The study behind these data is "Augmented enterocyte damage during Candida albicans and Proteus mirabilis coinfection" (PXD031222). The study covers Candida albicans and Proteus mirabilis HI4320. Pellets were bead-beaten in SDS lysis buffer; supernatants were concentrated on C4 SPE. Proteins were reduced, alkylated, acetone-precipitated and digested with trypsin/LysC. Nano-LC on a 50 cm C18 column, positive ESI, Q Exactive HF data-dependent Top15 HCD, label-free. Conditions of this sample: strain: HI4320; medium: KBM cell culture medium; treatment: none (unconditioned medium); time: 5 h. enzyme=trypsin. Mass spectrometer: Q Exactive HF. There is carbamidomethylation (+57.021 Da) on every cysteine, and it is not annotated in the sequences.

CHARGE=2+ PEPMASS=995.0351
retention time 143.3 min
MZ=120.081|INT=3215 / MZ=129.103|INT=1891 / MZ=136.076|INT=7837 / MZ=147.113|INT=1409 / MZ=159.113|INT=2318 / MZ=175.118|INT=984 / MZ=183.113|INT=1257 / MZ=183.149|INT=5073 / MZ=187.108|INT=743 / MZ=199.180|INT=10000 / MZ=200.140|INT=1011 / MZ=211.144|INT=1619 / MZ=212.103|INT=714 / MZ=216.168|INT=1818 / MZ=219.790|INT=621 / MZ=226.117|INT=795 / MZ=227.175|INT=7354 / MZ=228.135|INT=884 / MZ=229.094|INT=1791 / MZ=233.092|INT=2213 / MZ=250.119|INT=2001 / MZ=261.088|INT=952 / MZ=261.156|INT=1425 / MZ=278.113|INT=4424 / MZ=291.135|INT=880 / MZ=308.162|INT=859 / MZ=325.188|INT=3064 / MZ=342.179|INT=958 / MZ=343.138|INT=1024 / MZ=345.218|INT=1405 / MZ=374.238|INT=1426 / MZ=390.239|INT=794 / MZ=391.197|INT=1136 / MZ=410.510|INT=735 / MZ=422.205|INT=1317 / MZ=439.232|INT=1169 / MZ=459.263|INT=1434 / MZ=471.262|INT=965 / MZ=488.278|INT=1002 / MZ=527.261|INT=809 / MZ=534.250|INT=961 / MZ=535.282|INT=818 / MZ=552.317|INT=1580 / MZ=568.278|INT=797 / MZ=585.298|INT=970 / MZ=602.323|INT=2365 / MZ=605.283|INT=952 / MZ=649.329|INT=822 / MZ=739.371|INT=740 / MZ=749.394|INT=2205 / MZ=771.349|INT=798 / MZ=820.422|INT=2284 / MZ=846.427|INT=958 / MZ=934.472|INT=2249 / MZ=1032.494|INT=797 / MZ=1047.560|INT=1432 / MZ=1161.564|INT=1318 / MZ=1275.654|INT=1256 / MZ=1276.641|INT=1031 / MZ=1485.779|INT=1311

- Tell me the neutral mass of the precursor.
  (m/z − 1.00728) × 2 = 1988.056 Da.

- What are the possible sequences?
  LIYNPINNLNAFNNNIK, confident

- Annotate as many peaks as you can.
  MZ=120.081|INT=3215 immonium F / MZ=129.103|INT=1891 y_1-H2O / MZ=136.076|INT=7837 immonium Y / MZ=147.113|INT=1409 y_1 / MZ=159.113|INT=2318 none / MZ=175.118|INT=984 none / MZ=183.113|INT=1257 none / MZ=183.149|INT=5073 PI-CO internal / MZ=187.108|INT=743 none / MZ=199.180|INT=10000 a_2 / MZ=200.140|INT=1011 IN-CO internal / MZ=211.144|INT=1619 PI internal / MZ=212.103|INT=714 NP internal / MZ=216.168|INT=1818 none / MZ=219.790|INT=621 none / MZ=226.117|INT=795 none / MZ=227.175|INT=7354 b_2 / MZ=228.135|INT=884 IN internal / MZ=229.094|INT=1791 NN internal / MZ=233.092|INT=2213 none / MZ=250.119|INT=2001 YN-CO internal / MZ=261.088|INT=952 none / MZ=261.156|INT=1425 none / MZ=278.113|INT=4424 YN internal / MZ=291.135|INT=880 none / MZ=308.162|INT=859 none / MZ=325.188|INT=3064 NPI internal / MZ=342.179|INT=958 INN internal / MZ=343.138|INT=1024 NNN internal / MZ=345.218|INT=1405 none / MZ=374.238|INT=1426 y_3 / MZ=390.239|INT=794 b_3 / MZ=391.197|INT=1136 IYN internal / MZ=410.510|INT=735 none / MZ=422.205|INT=1317 none / MZ=439.232|INT=1169 NPIN internal / MZ=459.263|INT=1434 none / MZ=471.262|INT=965 y_4-NH3 / MZ=488.278|INT=1002 y_4 / MZ=527.261|INT=809 none / MZ=534.250|INT=961 none / MZ=535.282|INT=818 none / MZ=552.317|INT=1580 PINNL internal / MZ=568.278|INT=797 none / MZ=585.298|INT=970 y_5-NH3 / MZ=602.323|INT=2365 y_5 / MZ=605.283|INT=952 none / MZ=649.329|INT=822 none / MZ=739.371|INT=740 none / MZ=749.394|INT=2205 y_6 / MZ=771.349|INT=798 none / MZ=820.422|INT=2284 y_7 / MZ=846.427|INT=958 none / MZ=934.472|INT=2249 y_8 / MZ=1032.494|INT=797 none / MZ=1047.560|INT=1432 y_9 / MZ=1161.564|INT=1318 none / MZ=1275.654|INT=1256 y_11 / MZ=1276.641|INT=1031 none / MZ=1485.779|INT=1311 y_13

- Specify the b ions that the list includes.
  b2 and b3.

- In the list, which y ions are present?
  y1, y3, y4, y5, y6, y7, y8, y9, y11 and y13.